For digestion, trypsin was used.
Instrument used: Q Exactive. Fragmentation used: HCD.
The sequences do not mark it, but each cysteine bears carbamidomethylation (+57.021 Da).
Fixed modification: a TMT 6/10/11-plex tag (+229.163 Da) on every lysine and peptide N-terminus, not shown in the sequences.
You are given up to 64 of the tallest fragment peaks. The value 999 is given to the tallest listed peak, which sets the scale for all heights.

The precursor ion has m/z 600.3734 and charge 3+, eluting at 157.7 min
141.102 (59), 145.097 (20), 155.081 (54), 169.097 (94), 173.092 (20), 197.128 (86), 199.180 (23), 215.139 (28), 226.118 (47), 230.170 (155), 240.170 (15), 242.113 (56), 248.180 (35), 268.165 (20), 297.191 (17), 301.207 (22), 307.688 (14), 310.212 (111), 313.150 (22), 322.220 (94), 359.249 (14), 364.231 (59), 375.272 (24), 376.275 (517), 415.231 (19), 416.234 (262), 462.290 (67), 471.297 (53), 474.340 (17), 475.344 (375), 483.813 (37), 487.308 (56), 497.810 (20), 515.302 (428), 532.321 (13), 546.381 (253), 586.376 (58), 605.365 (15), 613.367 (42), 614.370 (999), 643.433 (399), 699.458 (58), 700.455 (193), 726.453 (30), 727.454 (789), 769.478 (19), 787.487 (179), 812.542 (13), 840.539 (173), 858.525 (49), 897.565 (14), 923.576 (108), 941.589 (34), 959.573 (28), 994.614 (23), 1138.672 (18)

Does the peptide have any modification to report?
None.

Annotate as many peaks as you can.
y1 +K = 376.275 | y2 +V = 475.344 | y3 +A = 546.381 | y4 +P = 643.433 | y4^2 = 322.220 | y5 +G = 700.455 | y6 +S = 787.487 | y7 +A = 858.525 | y8 +T = 959.573 | b1 +A = 301.207 | b2 +D = 416.234 | b3 +V = 515.302 | b4 +V = 614.370 | b5 +L = 727.454 | b6 +L = 840.539 | b7 +T = 941.589 | y1-NH3 = 359.249 | y6-H2O = 769.478 | b7-H2O = 923.576 | b8-H2O = 994.614 | b10-H2O = 1138.672 | a3 = 487.308 | a4 = 586.376 | a5 = 699.458 | a6 = 812.542 | internal-PA-CO = 141.102 | internal-TA-CO = 145.097 | internal-GP = 155.081 | internal-PA = 169.097 | internal-TA = 173.092 | internal-LT-H2O = 197.128 | internal-LT = 215.139 | internal-GPA = 226.118 | internal-SGP = 242.113 | internal-PAV = 268.165 | internal-ASGP = 313.150 | cleaved tag = 230.170

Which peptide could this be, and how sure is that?
1. ADVVLLTASGPAVK: 0.99

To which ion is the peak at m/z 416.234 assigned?
The identity of the m/z 416.234 peak is b2: the first 2 residues (AD), charge 1+.

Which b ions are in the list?
b1, b2, b3, b4, b5, b6 and b7.

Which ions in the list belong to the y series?
y1, y2, y3, y4, y5, y6, y7 and y8.